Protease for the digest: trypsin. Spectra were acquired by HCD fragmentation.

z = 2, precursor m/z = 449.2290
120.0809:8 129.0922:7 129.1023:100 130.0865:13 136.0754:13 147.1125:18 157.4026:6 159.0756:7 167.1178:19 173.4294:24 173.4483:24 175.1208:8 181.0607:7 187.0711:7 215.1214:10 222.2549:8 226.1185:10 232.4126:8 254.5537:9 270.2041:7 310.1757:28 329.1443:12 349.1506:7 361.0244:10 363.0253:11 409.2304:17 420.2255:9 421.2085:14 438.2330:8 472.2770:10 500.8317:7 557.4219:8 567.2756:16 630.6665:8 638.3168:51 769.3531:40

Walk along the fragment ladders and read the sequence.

The precursor at m/z 449.2290 with charge 2+ has a neutral mass of 896.443 Da.

For the y series, read from the C-terminus and start from water plus a proton (19.018):
y1 147.1125: +128.0947 = K
y2 310.1757: +163.0632 = Y
y3 438.2330: +128.0573 = Q
y4 567.2756: +129.0426 = E
y5 638.3168: +71.0412 = A
y6 769.3531: +131.0363 = M
Remaining mass between the last y ion and MH+: 128.10 = K

The spectrum is assigned to KMAEQYK, calculated mass 896.443 Da.

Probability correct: 0.99
Assigned peaks: 129.1023 is y1-H2O | 130.0865 is y1-NH3 | 136.0754 is imm. Y | 147.1125 is y1 | 310.1757 is y2 | 329.1443 is AEQ internal | 420.2255 is y3-H2O | 421.2085 is y3-NH3 | 438.2330 is y3 | 567.2756 is y4 | 638.3168 is y5 | 769.3531 is y6